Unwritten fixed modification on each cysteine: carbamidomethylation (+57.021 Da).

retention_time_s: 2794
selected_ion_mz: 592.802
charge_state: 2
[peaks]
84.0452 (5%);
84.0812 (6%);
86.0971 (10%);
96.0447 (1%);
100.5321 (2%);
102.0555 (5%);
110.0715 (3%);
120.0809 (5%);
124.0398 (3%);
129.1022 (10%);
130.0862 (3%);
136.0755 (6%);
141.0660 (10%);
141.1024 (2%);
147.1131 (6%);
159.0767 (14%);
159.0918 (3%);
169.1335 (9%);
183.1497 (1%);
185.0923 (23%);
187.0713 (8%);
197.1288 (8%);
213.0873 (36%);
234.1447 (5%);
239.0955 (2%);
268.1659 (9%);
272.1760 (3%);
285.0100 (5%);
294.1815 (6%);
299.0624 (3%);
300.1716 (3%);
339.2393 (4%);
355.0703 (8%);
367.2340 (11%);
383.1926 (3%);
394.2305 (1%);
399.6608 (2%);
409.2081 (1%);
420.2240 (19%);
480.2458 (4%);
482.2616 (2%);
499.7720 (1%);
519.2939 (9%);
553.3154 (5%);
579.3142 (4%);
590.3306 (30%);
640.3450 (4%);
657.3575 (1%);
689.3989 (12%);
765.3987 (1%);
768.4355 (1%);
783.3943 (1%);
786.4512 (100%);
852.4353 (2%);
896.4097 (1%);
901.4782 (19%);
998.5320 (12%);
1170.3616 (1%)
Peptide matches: {"GEPDPVAVWSK": "near certain, 99%"}
Calculated mass: 1183.5873 Da | Share of listed intensity explained: 81% | Cleavages seen: 9 of 10 | Neutral mass: 1183.589 Da
Peak labels: 84.0452 imm(E-H2O), 84.0812 imm(K-NH3), 102.0555 imm(E), 129.1022 y1-H2O, 130.0862 y1-NH3, 147.1131 y1, 159.0767 a2, 159.0918 imm(W), 169.1335 internal PV-CO, 185.0923 internal PD-CO, 187.0713 b2, 197.1288 internal PV, 213.0873 internal PD, 234.1447 y2, 268.1659 internal PVA, 367.2340 internal PVAV, 383.1926 internal DPVA, 409.2081 internal PDPV, 420.2240 y3, 480.2458 internal PDPVA, 499.7720 y9 2+, 519.2939 y4, 553.3154 internal PVAVW, 579.3142 internal PDPVAV, 590.3306 y5, 640.3450 internal PVAVWS, 689.3989 y6, 768.4355 y7-H2O, 786.4512 y7, 901.4782 y8, 998.5320 y9

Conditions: Sampled organism(s): Schistosoma mansoni. Conditions of this sample: material: esophageal fragment; time: adult, 45 days after mouse infection. The protein sample was treated with trypsin for digestion.